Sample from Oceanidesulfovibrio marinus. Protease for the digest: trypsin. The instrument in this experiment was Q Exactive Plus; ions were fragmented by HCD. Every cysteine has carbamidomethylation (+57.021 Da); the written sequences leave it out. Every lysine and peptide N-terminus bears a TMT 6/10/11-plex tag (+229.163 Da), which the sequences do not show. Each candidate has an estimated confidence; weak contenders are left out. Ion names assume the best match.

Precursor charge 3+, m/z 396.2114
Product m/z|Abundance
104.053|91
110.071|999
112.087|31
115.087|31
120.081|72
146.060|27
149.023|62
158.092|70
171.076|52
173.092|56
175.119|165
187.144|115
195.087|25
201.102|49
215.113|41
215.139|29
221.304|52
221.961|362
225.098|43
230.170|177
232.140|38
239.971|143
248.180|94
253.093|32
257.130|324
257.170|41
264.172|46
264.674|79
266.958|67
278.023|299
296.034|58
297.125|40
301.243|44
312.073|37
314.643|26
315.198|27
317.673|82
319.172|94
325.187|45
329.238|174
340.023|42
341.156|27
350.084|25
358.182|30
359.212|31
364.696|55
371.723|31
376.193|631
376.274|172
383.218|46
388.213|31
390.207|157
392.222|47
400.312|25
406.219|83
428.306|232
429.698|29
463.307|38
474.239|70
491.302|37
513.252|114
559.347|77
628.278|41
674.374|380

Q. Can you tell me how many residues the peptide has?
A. It has 9 residues.

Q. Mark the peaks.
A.
175.119: y1+
232.140: y2+
319.172: y3+
376.193: y4+
513.252: y5+
257.130: y5++
628.278: y6+
314.643: y6++
429.698: y8++
329.238: b1+
428.306: b2+
559.347: b3+
674.374: b4+
406.219: b5++
158.092: y1-NH3+
215.113: y2-NH3+
358.182: y4-H2O+
301.243: a1+
400.312: a2+
390.207: p-H2O+++
195.087: int HG
225.098: int DH-CO
253.093: int DH
104.053: imm. M
110.071: imm. H
112.087: imm. R-NH3
230.170: whole tag

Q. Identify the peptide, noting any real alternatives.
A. {"VVMDHGSGR": "firm"}

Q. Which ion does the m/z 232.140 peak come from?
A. m/z 232.140 is y2+: the last 2 residues (GR), charge 1+.

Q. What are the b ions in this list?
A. b1, b2, b3, b4 and b5.

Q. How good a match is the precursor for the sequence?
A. The m/z should be 396.2115 in theory, so the error is -0.3 ppm.

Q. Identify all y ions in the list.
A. y1, y2, y3, y4, y5, y6 and y8.